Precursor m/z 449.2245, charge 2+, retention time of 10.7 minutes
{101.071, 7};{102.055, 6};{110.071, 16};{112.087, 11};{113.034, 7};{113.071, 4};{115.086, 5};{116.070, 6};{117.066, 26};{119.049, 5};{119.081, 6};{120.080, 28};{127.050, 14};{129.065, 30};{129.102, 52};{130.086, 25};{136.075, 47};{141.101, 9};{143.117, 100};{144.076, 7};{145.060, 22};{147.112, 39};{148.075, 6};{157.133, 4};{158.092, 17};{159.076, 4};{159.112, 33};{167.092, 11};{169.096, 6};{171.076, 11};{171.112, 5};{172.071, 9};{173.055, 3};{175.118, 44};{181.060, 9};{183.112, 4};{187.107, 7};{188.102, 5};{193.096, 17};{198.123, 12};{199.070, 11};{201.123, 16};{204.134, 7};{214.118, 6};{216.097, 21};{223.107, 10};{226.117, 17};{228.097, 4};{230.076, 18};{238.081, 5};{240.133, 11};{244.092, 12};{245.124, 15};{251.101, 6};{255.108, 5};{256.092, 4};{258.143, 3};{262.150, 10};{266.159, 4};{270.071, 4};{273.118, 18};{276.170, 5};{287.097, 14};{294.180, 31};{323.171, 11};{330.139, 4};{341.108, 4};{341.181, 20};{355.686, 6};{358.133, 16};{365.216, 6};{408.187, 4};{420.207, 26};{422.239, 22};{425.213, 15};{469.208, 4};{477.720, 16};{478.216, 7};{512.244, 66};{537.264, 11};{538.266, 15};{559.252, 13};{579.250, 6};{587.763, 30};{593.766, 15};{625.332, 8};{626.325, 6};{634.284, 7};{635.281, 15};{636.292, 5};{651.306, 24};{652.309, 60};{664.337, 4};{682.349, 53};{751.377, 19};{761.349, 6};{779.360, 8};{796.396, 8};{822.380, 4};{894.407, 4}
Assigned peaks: 175.118 [y1+]; 262.150 [y2+]; 425.213 [y3+]; 512.244 [y4+]; 625.332 [y5+]; 682.349 [y6+]; 796.396 [y7+]; 216.097 [b2+]; 273.118 [b3+]; 636.292 [b6+]; 158.092 [y1-NH3+]; 408.187 [y3-NH3+]; 664.337 [y6-H2O+]; 779.360 [y7-NH3+]; 199.070 [b2-NH3+]; 255.108 [b3-H2O+]; 256.092 [b3-NH3+]; 188.102 [a2+]; 245.124 [a3+]; 240.133 [internal GLS-H2O]; 258.143 [internal GLS]; 112.087 [Imm-R-NH3]; 136.075 [Imm-Y]
Candidate: TNGLSYSR
Estimated confidence: 99%
Molecular formula: C37H60N12O14; Explained intensity: 27%; Cleavages seen: 7 of 7; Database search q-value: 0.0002; Neutral mass: 896.434 Da

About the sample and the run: Enzymatic digestion was performed using trypsin. The measurements used Q Exactive HF as the mass spectrometer and HCD for fragmentation.